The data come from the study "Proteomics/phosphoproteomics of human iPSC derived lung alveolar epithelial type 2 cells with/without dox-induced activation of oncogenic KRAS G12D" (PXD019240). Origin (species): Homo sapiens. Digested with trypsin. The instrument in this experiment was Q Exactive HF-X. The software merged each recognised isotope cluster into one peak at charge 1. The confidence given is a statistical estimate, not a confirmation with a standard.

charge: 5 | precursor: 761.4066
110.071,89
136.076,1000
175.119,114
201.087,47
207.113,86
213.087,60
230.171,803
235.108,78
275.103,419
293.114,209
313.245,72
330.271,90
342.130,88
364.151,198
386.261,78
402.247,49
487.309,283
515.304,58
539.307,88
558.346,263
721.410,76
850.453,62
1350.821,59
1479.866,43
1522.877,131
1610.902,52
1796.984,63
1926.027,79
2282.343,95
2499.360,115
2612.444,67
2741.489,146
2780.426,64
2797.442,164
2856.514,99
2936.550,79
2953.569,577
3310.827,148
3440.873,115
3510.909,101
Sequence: [Acetyl]-SYAEK[TMT6plex]PDEITK[TMT6plex]DEWMEK[TMT6plex]LNNLHVQR - confident, 99%
Chemical formula: C160[13C]12H271N40[15N]3O51S
Calculated monoisotopic mass: 3801.9968 Da
Precursor error: -0.1 ppm
Cleavages seen: 16 of 24
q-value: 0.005
Neutral mass: 3801.997 Da
Peak annotations: {"175.12": "y1", "402.25": "y3", "539.31": "y4", "1350.82": "y9", "1479.87": "y10", "1610.90": "y11", "1796.98": "y12", "1926.03": "y13", "2499.36": "y16", "2612.44": "y17", "2741.49": "y18", "2856.51": "y19", "2953.57": "y20", "3310.83": "y21", "3510.91": "y23", "293.11": "b2", "364.15": "b3", "850.45": "b5", "2936.55": "y20-NH3", "275.10": "b2-H2O", "201.09": "internal AE", "207.11": "internal YA-CO", "213.09": "internal PD", "235.11": "internal YA", "342.13": "internal PDE", "487.31": "internal EK[TMT6plex]", "558.35": "internal AEK[TMT6plex]", "721.41": "internal YAEK[TMT6plex]", "110.07": "imm H", "136.08": "imm Y", "230.17": "tag ion"}